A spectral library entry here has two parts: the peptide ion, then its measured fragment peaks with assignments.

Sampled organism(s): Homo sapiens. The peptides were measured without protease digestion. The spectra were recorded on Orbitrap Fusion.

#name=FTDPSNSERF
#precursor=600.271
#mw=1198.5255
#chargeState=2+
MZ | Relative intensity | Ion
----- | ----- | -----
120.080 | 9 | Imm-F
129.102 | 1 | 
173.479 | 1 | 
176.107 | 3 | 
221.128 | 4 | a2
231.113 | 2 | b2-H2O
249.123 | 2 | b2
346.140 | 2 | b3-H2O
364.150 | 2 | b3
476.212 | 3 | y8²⁺
487.276 | 1 | 
538.264 | 1 | y4
652.304 | 1 | y5
689.321 | 3 | 
739.336 | 6 | y6
768.253 | 3 | 
819.365 | 1 | y7-NH3
836.391 | 34 | y7
951.415 | 11 | y8
1010.382 | 6 | 
1052.468 | 2 | y9
1109.448 | 3 | 
1181.517 | 4 | 
1199.531 | 100 | prec
Reliability: 0.99

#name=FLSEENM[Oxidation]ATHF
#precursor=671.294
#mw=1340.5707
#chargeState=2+
MZ | Relative intensity | Ion
----- | ----- | -----
110.071 | 2 | Imm-H
120.081 | 9 | Imm-F
233.165 | 9 | a2
261.160 | 3 | b2
303.146 | 3 | y2
404.193 | 1 | y3
736.307 | 2 | y6
865.350 | 3 | y7
930.414 | 2 | 
994.392 | 2 | y8
1017.425 | 5 | y9-CH4SO
1043.506 | 1 | 
1063.410 | 2 | y9-H2O
1081.422 | 17 | y9
1323.569 | 5 | 
1341.577 | 100 | prec
Reliability: 0.99

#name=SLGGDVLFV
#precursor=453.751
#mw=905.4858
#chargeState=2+
MZ | Relative intensity | Ion
----- | ----- | -----
86.096 | 29 | Imm-L/I
87.055 | 2 | internal GG-CO
89.059 | 1 | 
97.065 | 1 | 
103.054 | 1 | 
115.050 | 2 | internal GG
118.086 | 38 | y1
120.080 | 100 | Imm-F
128.107 | 2 | 
132.102 | 3 | 
136.075 | 2 | 
143.118 | 2 | internal LG-CO
155.118 | 2 | 
171.113 | 2 | internal LG
173.128 | 37 | a2
173.485 | 6 | 
183.113 | 2 | b2-H2O
187.107 | 2 | internal DV-CO
189.123 | 1 | 
199.108 | 1 | 
201.123 | 14 | b2
212.165 | 1 | 
215.102 | 1 | internal DV
219.150 | 2 | 
223.108 | 2 | 
226.118 | 1 | 
227.176 | 3 | 
230.077 | 8 | internal GGD
233.165 | 3 | internal LF-CO
237.111 | 1 | 
239.090 | 1 | 
240.216 | 2 | 
255.171 | 1 | 
261.159 | 3 | internal LF
265.155 | 40 | y2
298.139 | 3 | 
300.193 | 1 | 
301.151 | 6 | 
321.677 | 1 | 
329.145 | 5 | internal GGDV
336.722 | 1 | 
343.161 | 8 | internal LGGD
367.162 | 1 | 
369.214 | 2 | 
377.146 | 1 | 
378.240 | 2 | y3
384.188 | 4 | 
385.171 | 1 | 
395.157 | 7 | 
397.208 | 3 | 
402.199 | 1 | a5
412.183 | 14 | b5-H2O
414.235 | 3 | 
425.312 | 3 | 
426.814 | 1 | 
430.194 | 8 | b5
431.753 | 4 | 
432.570 | 2 | 
442.198 | 1 | 
442.230 | 7 | 
447.165 | 1 | 
466.227 | 2 | 
483.258 | 2 | 
493.245 | 1 | 
494.223 | 2 | 
501.268 | 3 | a6
510.292 | 2 | 
511.251 | 21 | b6-H2O
525.268 | 3 | 
529.262 | 16 | b6
543.279 | 3 | 
561.303 | 2 | 
589.298 | 9 | 
597.328 | 2 | 
605.564 | 2 | 
607.309 | 3 | 
614.350 | 6 | a7
624.335 | 25 | b7-H2O
642.347 | 44 | b7
688.367 | 2 | y7-H2O
706.379 | 3 | y7
761.417 | 4 | a8
771.403 | 13 | b8-H2O
789.413 | 38 | b8
833.808 | 2 | 
Reliability: 0.95

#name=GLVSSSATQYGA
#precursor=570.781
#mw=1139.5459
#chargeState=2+
MZ | Relative intensity | Ion
----- | ----- | -----
84.044 | 11 | Imm-Q-NH3
86.097 | 36 | Imm-L/I
90.055 | 24 | y1
101.072 | 16 | Imm-Q
118.087 | 8 | 
129.067 | 7 | y2-H2O
136.077 | 100 | Imm-Y
143.119 | 44 | a2
145.098 | 4 | internal AT-CO
147.077 | 68 | y2
155.082 | 4 | internal AT-H2O
159.114 | 7 | internal VS-CO
171.114 | 39 | b2
173.093 | 10 | internal AT
173.487 | 5 | 
185.166 | 10 | internal LV-CO
187.110 | 9 | internal VS
205.120 | 12 | 
213.161 | 6 | internal LV
216.099 | 7 | 
221.094 | 20 | internal YG
225.162 | 11 | 
226.083 | 5 | 
230.115 | 23 | internal TQ
242.115 | 4 | 
244.094 | 4 | 
247.109 | 5 | 
258.146 | 5 | 
264.136 | 4 | 
270.184 | 36 | b3
282.146 | 5 | 
292.130 | 5 | y3-H2O
301.153 | 5 | internal ATQ
310.143 | 62 | y3
315.133 | 7 | 
318.147 | 6 | 
327.168 | 5 | 
329.148 | 4 | 
357.217 | 19 | b4
393.179 | 5 | internal TQY
398.170 | 6 | 
410.242 | 4 | 
416.181 | 5 | 
420.213 | 8 | 
426.239 | 6 | b5-H2O
435.194 | 5 | 
438.202 | 21 | y4
444.250 | 9 | b5
485.238 | 6 | 
513.269 | 6 | b6-H2O
522.221 | 6 | y5-NH3
531.281 | 12 | b6
539.252 | 60 | y5
544.238 | 5 | 
548.286 | 6 | 
549.257 | 13 | 
551.251 | 6 | 
552.774 | 6 | 
553.272 | 10 | 
565.276 | 6 | 
566.298 | 8 | 
575.287 | 8 | 
584.311 | 13 | b7-H2O
593.299 | 13 | 
602.321 | 33 | b7
610.290 | 17 | y6
638.284 | 6 | 
643.311 | 4 | 
661.320 | 4 | 
685.356 | 9 | b8-H2O
697.322 | 24 | y7
703.368 | 15 | b8
704.328 | 5 | 
707.304 | 4 | 
722.342 | 14 | 
725.317 | 8 | 
764.326 | 4 | 
782.337 | 7 | 
784.356 | 29 | y8
795.408 | 6 | 
796.396 | 5 | 
806.390 | 7 | 
813.416 | 31 | b9-H2O
831.428 | 67 | b9
853.377 | 5 | y9-H2O
871.387 | 71 | y9
881.404 | 6 | 
910.421 | 29 | 
919.426 | 6 | 
928.431 | 21 | 
937.433 | 14 | 
969.446 | 6 | 
976.483 | 21 | b10-H2O
994.493 | 82 | b10
1006.461 | 4 | 
1024.468 | 11 | 
1033.507 | 11 | b11-H2O
1051.514 | 60 | b11
1122.554 | 69 | 
1140.570 | 74 | prec
Reliability: 0.99